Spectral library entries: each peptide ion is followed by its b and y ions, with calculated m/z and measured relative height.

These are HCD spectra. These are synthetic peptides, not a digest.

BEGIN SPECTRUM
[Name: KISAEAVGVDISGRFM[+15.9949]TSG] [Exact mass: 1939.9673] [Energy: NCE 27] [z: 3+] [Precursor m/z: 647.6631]
#mz|Relative intensity|annotation
163.071|0.32|y2
242.186|0.04|b2
264.119|0.12|y3
350.205|0.05|b7²⁺
378.716|0.11|b8²⁺
428.250|0.11|b9²⁺
429.692|0.08|y8²⁺
485.764|0.16|b10²⁺
529.298|0.14|b5
542.306|0.05|b11²⁺
585.822|0.14|b12²⁺
600.335|0.29|b6
692.383|0.14|b14²⁺
699.404|0.49|b7
714.324|0.04|y6
756.425|0.60|b8
765.917|0.12|b15²⁺
771.345|0.53|y7
839.435|0.41|b16²⁺
855.493|0.26|b9
858.377|1.00|y8
889.959|0.27|b17²⁺
970.520|1.00|b10
1083.604|0.05|b11
1086.488|0.26|y10
END SPECTRUM

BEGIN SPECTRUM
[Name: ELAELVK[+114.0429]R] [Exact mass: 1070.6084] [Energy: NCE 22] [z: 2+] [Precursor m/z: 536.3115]
#mz|Relative intensity|annotation
175.119|0.25|y1
243.134|0.49|b2
314.171|0.25|b3
315.208|0.02|y4²⁺
379.730|0.09|y5²⁺
415.248|0.49|y6²⁺
417.257|0.56|y2
443.214|0.23|b4
471.790|0.12|y7²⁺
516.325|0.93|y3
556.298|0.18|b5
629.409|0.74|y4
655.366|0.11|b6
758.452|0.55|y5
829.489|1.00|y6
897.504|0.09|b7
END SPECTRUM

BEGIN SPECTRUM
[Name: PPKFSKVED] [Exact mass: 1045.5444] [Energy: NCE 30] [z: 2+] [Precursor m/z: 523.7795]
#mz|Relative intensity|annotation
134.045|0.07|y1
195.113|0.07|b2
263.087|0.12|y2
323.208|0.05|b3
343.205|0.04|b6²⁺
362.156|0.04|y3
392.739|0.13|b7²⁺
426.727|0.13|y7²⁺
457.261|0.63|b8²⁺
470.276|0.02|b4
475.253|1.00|y8²⁺
490.251|0.05|y4
577.283|0.04|y5
685.403|0.15|b6
724.351|0.20|y6
784.472|0.24|b7
852.446|0.14|y7
949.499|0.32|y8
END SPECTRUM

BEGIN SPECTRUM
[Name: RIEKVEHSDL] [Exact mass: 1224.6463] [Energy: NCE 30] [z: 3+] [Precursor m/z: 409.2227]
#mz|Relative intensity|annotation
132.102|0.25|y1
247.129|0.14|y2
270.192|0.16|b2
313.703|0.09|b5²⁺
378.224|0.02|b6²⁺
399.235|0.25|b3
446.754|0.79|b7²⁺
471.220|0.07|y4
490.270|0.31|b8²⁺
527.330|0.26|b4
547.783|1.00|b9²⁺
600.262|0.07|y5
626.398|0.05|b5
699.331|0.06|y6
755.441|0.11|b6
END SPECTRUM

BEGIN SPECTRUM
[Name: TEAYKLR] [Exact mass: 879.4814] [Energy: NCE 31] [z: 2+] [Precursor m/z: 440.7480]
#mz|Relative intensity|annotation
175.119|0.14|y1
231.098|0.33|b2
288.203|0.08|y2
290.184|0.05|y4²⁺
302.135|0.07|b3
325.703|0.16|y5²⁺
390.224|0.08|y6²⁺
416.298|0.18|y3
579.361|0.36|y4
650.398|1.00|y5
779.441|0.14|y6
END SPECTRUM

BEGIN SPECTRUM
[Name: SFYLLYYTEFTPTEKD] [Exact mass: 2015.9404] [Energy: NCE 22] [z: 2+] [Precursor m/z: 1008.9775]
#mz|Relative intensity|annotation
235.108|0.07|b2
262.140|0.11|y2
398.171|0.44|b3
511.255|0.39|b4
589.283|1.00|y5
624.339|0.41|b5
690.330|0.28|y6
787.403|0.27|b6
837.399|0.22|y7
891.927|0.07|y14²⁺
950.466|0.15|b7
966.441|0.23|y8
1051.514|0.08|b8
1067.489|0.40|y9
1230.552|0.61|y10
1327.625|0.06|b10
1393.616|0.68|y11
1428.672|0.10|b11
1506.700|0.26|y12
1619.784|0.07|y13
END SPECTRUM

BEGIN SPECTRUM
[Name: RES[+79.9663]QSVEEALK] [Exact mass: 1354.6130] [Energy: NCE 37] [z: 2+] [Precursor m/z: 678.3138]
#mz|Relative intensity|annotation
147.113|1.00|y1
260.197|0.49|y2
286.151|0.24|b2
331.234|0.31|y3
448.679|0.04|b7²⁺
453.149|0.04|b3
460.277|0.17|y4
581.208|0.04|b4
589.319|0.06|y5
668.240|0.13|b5
767.308|0.15|b6
775.420|0.06|y7
896.351|0.37|b7
1025.394|0.40|b8
1096.431|0.24|b9
1209.515|0.03|b10
END SPECTRUM

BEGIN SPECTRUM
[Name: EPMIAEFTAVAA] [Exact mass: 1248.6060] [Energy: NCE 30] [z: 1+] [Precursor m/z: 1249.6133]
#mz|Relative intensity|annotation
358.143|0.29|b3
471.227|0.27|b4
542.264|1.00|b5
671.307|0.64|b6
818.375|0.47|b7
919.423|0.24|b8
990.460|0.39|b9
1089.529|0.11|b10
END SPECTRUM

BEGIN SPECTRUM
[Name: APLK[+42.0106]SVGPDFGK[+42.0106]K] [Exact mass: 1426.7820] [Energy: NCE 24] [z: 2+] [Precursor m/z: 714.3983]
#mz|Relative intensity|annotation
147.113|0.10|y1
169.097|0.15|b2
282.181|0.13|b3
317.218|0.06|y2
374.240|0.13|y3
452.287|0.56|b4
521.308|0.42|y4
539.319|0.18|b5
573.811|0.08|y10²⁺
630.353|0.19|y11²⁺
636.335|0.02|y5
638.387|0.27|b6
641.346|0.01|b12²⁺
678.880|0.83|y12²⁺
695.409|0.15|b7
733.388|0.29|y6
790.409|0.89|y7
889.478|0.37|y8
907.488|0.24|b9
976.510|1.00|y9
1054.557|0.06|b10
1111.578|0.01|b11
1146.615|0.37|y10
1259.699|0.24|y11
1281.684|0.13|b12
END SPECTRUM

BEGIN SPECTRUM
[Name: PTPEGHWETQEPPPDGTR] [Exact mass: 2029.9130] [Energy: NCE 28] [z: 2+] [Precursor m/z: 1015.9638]
#mz|Relative intensity|annotation
175.119|0.02|y1
199.108|0.01|b2
333.188|0.26|y3
425.203|0.02|b4
545.268|0.01|y5
619.283|0.10|b6
642.321|0.07|y6
739.373|0.69|y7
775.355|0.05|y13²⁺
803.866|0.06|y14²⁺
805.363|0.07|b7
868.416|0.07|y8
916.914|1.00|y16²⁺
934.405|0.08|b8
967.437|0.11|y17²⁺
996.474|0.02|y9
1035.453|0.02|b9
1097.522|0.12|y10
1163.512|0.04|b10
1226.565|0.14|y11
1292.554|0.31|b11
1389.607|0.02|b12
1412.644|0.13|y12
1698.740|0.04|b15
END SPECTRUM

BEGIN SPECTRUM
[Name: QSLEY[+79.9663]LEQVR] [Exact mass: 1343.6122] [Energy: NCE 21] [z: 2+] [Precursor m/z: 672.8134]
#mz|Relative intensity|annotation
175.119|0.51|y1
216.098|0.25|b2
274.187|0.40|y2
329.182|0.17|b3
402.246|0.61|y3
458.225|0.12|b4
508.726|0.90|y7²⁺
531.289|0.62|y4
565.268|0.69|y8²⁺
608.784|0.08|y9²⁺
644.373|0.88|y5
701.254|0.07|b5
814.338|0.06|b6
887.402|1.00|y6
943.381|0.07|b7
1016.445|0.55|y7
1071.439|0.02|b8
1129.529|0.36|y8
1170.508|0.07|b9
1216.561|0.07|y9
END SPECTRUM

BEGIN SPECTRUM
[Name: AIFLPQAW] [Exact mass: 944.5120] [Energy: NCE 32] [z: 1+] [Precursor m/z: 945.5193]
#mz|Relative intensity|annotation
185.128|0.25|b2
205.097|0.06|y1
276.134|0.03|y2
332.197|0.68|b3
404.193|0.05|y3
445.281|0.06|b4
501.246|1.00|y4
542.334|0.01|b5
614.330|0.08|y5
670.392|0.02|b6
741.429|0.03|b7
END SPECTRUM

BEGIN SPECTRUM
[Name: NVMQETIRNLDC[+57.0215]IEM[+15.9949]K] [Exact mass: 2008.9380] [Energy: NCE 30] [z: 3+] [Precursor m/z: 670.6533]
#mz|Relative intensity|annotation
147.113|0.05|y1
214.119|0.30|b2
294.148|0.12|y2
345.159|0.06|b3
423.191|0.03|y3
536.275|0.02|y4
597.784|0.04|y9²⁺
696.305|0.07|y5
704.850|0.10|y11²⁺
769.371|0.16|y12²⁺
811.332|0.03|y6
833.400|0.29|y13²⁺
898.921|1.00|y14²⁺
948.455|0.03|y15²⁺
END SPECTRUM

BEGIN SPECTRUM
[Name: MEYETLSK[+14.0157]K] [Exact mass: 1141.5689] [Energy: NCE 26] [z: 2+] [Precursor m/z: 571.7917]
#mz|Relative intensity|annotation
147.113|0.09|y1
261.090|0.70|b2
289.223|0.04|y2
376.255|0.09|y3
424.154|0.13|b3
441.750|0.63|y7²⁺
489.340|0.13|y4
498.739|0.03|b8²⁺
506.271|0.27|y8²⁺
553.196|0.07|b4
590.387|0.34|y5
654.244|0.02|b5
719.430|0.33|y6
767.328|0.03|b6
854.360|0.01|b7
882.493|1.00|y7
1011.536|0.28|y8
END SPECTRUM